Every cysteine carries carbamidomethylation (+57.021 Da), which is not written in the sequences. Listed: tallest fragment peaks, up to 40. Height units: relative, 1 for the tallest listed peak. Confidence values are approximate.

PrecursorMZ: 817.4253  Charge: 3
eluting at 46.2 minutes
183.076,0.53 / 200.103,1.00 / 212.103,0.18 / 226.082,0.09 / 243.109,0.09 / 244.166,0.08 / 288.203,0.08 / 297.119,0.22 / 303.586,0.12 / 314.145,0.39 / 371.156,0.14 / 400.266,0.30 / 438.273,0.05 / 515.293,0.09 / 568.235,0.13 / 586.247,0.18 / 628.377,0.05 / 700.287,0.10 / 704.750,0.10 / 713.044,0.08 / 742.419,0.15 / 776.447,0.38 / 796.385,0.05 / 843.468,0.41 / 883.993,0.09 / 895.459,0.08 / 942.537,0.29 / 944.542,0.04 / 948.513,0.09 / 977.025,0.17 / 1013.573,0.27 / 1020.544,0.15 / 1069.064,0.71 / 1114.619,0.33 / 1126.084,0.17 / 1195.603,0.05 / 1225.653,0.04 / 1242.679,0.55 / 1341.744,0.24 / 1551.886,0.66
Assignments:
| m/z | ion |
|---|---|
| 244.17 | y2 |
| 400.27 | y3 |
| 515.29 | y4 |
| 628.38 | y5 |
| 742.42 | y6 |
| 843.47 | y7 |
| 942.54 | y8 |
| 1013.57 | y9 |
| 1114.62 | y10 |
| 1242.68 | y11 |
| 1341.74 | y12 |
| 1551.89 | y14 |
| 776.45 | y14^2 |
| 883.99 | y16^2 |
| 948.51 | y17^2 |
| 977.03 | y18^2 |
| 1020.54 | y19^2 |
| 1069.06 | y20^2 |
| 713.04 | y20^3 |
| 1126.08 | y21^2 |
| 200.10 | b2 |
| 314.15 | b3 |
| 1225.65 | y11-17 |
| 183.08 | b2-17 |
| 297.12 | b3-17 |
| 212.10 | int(NP) |
| 243.11 | int(QN) |
| 371.16 | int(PSGE) |
| 438.27 | int(QPLV) |
| 586.25 | int(PSGESQ) |
Best candidate: AQNPSGESQPLVQTAVTNIDRPK - 99%
Elemental formula: C103H172N32O37
Matched intensity: 91%
Organism: Homo sapiens
Observed mass: 2449.254 Da
Order taken from the database: A1-Q2, S8-Q9, P10-L11, P22-K23

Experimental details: The sample derives from Homo sapiens. The sample: strain: primary adipose-derived stem cells; medium: StemPro E8 serum- and albumin-free medium; time: 24 h preconditioning; method: nanoUPLC C18 reversed phase, Q Exactive Plus, positive mode, label-free. The fragments were produced by HCD.